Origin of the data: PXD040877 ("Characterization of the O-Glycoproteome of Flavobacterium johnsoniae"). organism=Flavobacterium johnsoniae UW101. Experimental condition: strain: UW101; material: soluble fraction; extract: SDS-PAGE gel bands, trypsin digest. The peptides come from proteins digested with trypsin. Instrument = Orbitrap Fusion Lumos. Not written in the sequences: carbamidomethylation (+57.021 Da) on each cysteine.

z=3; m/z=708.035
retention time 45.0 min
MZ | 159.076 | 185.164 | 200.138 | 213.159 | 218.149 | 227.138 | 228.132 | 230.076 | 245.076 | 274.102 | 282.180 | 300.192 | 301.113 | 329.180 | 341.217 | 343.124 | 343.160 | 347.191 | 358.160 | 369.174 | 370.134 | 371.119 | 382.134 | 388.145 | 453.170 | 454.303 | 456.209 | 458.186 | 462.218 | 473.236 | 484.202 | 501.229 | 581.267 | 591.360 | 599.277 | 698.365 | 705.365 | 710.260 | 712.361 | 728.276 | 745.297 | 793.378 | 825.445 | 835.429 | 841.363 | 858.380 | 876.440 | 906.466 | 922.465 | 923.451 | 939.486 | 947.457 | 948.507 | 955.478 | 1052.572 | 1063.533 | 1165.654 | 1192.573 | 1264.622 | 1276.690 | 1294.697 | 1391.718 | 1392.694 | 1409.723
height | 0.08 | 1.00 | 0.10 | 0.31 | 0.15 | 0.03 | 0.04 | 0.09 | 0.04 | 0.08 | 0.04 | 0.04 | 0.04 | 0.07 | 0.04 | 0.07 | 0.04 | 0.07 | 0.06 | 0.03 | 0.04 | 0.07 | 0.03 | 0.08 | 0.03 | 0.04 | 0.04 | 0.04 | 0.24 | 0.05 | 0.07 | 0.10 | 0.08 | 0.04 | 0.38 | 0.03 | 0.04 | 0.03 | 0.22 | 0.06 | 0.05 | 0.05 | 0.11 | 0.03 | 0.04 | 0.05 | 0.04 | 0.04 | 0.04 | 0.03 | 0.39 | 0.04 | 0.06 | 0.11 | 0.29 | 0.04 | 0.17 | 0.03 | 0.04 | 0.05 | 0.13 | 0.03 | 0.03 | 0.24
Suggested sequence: LVSADNLDELINLLHN(+0.98)EAK (very strong, 99%)
Formula: C92H152N24O33
Protein: Electron transfer flavoprotein subunit beta (Fjoh_1474, A5FJW1)
Protein's organism: Flavobacterium johnsoniae
Order not shown by the fragments: L1-V2, D5-L7, A18-K19
Peak assignments: 159.076 -> internal SA; 185.164 -> a2; 200.138 -> y2-H2O; 213.159 -> b2; 218.149 -> y2; 228.132 -> internal NL; 230.076 -> internal DN; 245.076 -> internal DE; 274.102 -> internal SAD; 282.180 -> b3-H2O; 300.192 -> b3; 301.113 -> internal ADN; 329.180 -> y3-H2O; 341.217 -> internal LIN; 343.160 -> internal DNL; 347.191 -> y3; 358.160 -> internal LDE; 382.134 -> internal HN(+0.98)E; 388.145 -> internal SADN; 453.170 -> internal HN(+0.98)EA; 454.303 -> internal LINL; 458.186 -> internal DNLD; 462.218 -> y4; 581.267 -> y5-H2O; 599.277 -> y5; 705.365 -> y12++; 712.361 -> y6; 825.445 -> y7; 876.440 -> y15++; 922.465 -> y8-NH3; 939.486 -> y8; 955.478 -> y17++; 1052.572 -> y9; 1165.654 -> y10; 1276.690 -> y11-H2O; 1294.697 -> y11; 1391.718 -> y12-H2O; 1392.694 -> y12-NH3; 1409.723 -> y12